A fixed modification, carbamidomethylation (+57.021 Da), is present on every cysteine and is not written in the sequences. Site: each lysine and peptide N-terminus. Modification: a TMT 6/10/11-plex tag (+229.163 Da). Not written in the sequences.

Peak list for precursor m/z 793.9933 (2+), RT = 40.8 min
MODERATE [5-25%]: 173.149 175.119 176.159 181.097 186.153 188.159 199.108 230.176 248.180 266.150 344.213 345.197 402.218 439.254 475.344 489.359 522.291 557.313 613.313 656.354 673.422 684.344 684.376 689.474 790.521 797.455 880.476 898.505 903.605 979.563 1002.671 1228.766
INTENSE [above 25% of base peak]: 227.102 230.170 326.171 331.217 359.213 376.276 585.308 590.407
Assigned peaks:
y1	376.276
y2	489.359
y3	590.407
y4	689.474
y5	790.521
y6	903.605
y7	1002.671
y9	1228.766
b1	359.213
b3	585.308
b4	684.376
b5	797.455
b6	898.505
b7-H2O	979.563
a1	331.217
a3	557.313
int PE-CO	199.108
int PE	227.102
int PEV	326.171
int PEVI	439.254
intact tag	230.170
Likeliest peptide: EPEVITVTLK 99%
Modified residues: only the fixed ones; Formula: C67[13C]8H129N13[15N]2O21; Precursor mass error: +1.5 ppm; Explained intensity: 78%; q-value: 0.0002; Residues the ladder does not order: P2-E3

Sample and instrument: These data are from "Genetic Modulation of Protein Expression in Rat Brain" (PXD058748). Taxon: Rattus norvegicus. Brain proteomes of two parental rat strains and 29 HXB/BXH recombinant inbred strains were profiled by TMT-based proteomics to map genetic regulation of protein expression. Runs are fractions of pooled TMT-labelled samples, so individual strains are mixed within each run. Peptides were generated by digestion with trypsin. Acquisition details: instrument Orbitrap Fusion, fragmentation HCD.